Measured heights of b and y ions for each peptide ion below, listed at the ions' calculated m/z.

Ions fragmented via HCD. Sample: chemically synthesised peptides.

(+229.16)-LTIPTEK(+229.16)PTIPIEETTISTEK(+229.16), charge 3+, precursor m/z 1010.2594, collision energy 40
(444.302 100) <b2>
(557.386 62) <b3>
(693.398 57) <y4>
(343.254 52) <b1>
(720.447 43) <b9(2+)>
(376.276 42) <y1>
(621.397 37) <b7(2+)>
(1476.799 31) <y11>
(776.989 22) <b10(2+)>
(606.366 21) <y3>
(884.529 20) <b6>
(806.482 18) <y5>
(505.318 17) <y2>
(907.530 17) <y6>
(1008.577 15) <y7>
(1137.620 13) <y8>
(1266.663 12) <y9>
(1241.787 9) <b7>
(755.486 7) <b5>
(669.924 6) <b8(2+)>
(946.579 6) <b13(2+)>
(1236.696 6) <y18(2+)>
(882.058 4) <b12(2+)>
(1073.125 4) <y15(2+)>
(1379.747 4) <y10>
(1787.984 4) <y14>
(1552.971 2) <b10>
(654.439 1) <b4>

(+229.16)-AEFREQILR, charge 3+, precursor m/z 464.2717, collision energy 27
(481.283 100) <y7(2+)>
(430.250 52) <b2>
(608.848 25) <b8(2+)>
(175.119 18) <y1>
(552.306 14) <b7(2+)>
(658.388 8) <y5>
(495.764 7) <b6(2+)>
(367.213 6) <b4(2+)>
(529.346 5) <y4>
(288.203 4) <y2>
(401.287 4) <y3>
(431.735 4) <b5(2+)>
(301.207 3) <b1>
(577.318 3) <b3>
(545.804 1) <y8(2+)>

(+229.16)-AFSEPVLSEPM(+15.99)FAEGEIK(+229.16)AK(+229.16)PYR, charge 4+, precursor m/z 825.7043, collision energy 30
(1056.090 100) <y14(2+)>
(704.396 98) <y14(3+)>
(860.472 90) <b6>
(664.350 74) <b4>
(1189.630 43) <b9>
(1164.127 29) <y16(2+)>
(934.046 23) <y12(2+)>
(973.556 23) <b7>
(1060.588 12) <b8>
(1220.669 12) <y17(2+)>
(760.472 11) <y9(2+)>
(776.421 11) <y16(3+)>
(814.115 11) <y17(3+)>
(1042.566 10) <b22(3+)>
(1120.611 10) <y15(2+)>
(747.410 7) <y15(3+)>
(1007.563 7) <y13(2+)>
(761.403 6) <b5>
(824.993 6) <y10(2+)>
(535.308 5) <b3>
(435.235 4) <y3>
(448.276 4) <b2>
(301.207 3) <b1>
(507.317 3) <y9(3+)>
(623.033 3) <y12(3+)>
(879.489 3) <y19(3+)>
(175.119 2) <y1>
(667.440 2) <y7(2+)>
(672.045 2) <y13(3+)>
(445.296 1) <y7(3+)>

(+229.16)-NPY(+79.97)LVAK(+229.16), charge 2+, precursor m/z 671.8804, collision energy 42
(344.213 100) <b1>
(447.313 39) <y2>
(376.276 33) <y1>
(546.381 19) <y3>
(999.548 13) <y6>
(659.465 11) <y4>
(684.296 7) <b3>
(797.380 6) <b4>
(441.266 5) <b2>
(500.278 5) <y6(2+)>
(896.448 4) <b5>
(902.495 3) <y5>
(967.485 2) <b6>

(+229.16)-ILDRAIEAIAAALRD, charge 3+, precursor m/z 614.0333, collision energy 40
(648.398 100) <b10(2+)>
(556.337 65) <b8(2+)>
(616.341 65) <y6>
(683.916 61) <b11(2+)>
(800.462 61) <y8>
(520.819 52) <b7(2+)>
(719.435 52) <b12(2+)>
(929.505 48) <y9>
(545.304 45) <y5>
(571.365 45) <b3>
(635.367 42) <y12(2+)>
(612.879 35) <b9(2+)>
(343.254 29) <b1>
(364.237 29) <b4(2+)>
(749.423 26) <y14(2+)>
(729.425 23) <y7>
(775.977 23) <b13(2+)>
(456.338 16) <b2>

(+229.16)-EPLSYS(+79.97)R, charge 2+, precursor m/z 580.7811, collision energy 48
(359.213 100) <b1>
(456.266 45) <b2>
(175.119 39) <y1>
(569.350 27) <b3>
(656.382 16) <b4>

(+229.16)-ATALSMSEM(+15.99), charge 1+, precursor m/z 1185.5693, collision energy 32
(673.408 100) <b5>
(586.376 99) <b4>
(473.292 90) <b3>
(891.481 51) <b7>
(804.449 49) <b6>
(1020.523 45) <b8>
(402.255 38) <b2>
(301.207 26) <b1>
(166.053 3) <y1>
(382.128 3) <y3>
(513.168 2) <y4>
(600.200 2) <y5>
(295.096 1) <y2>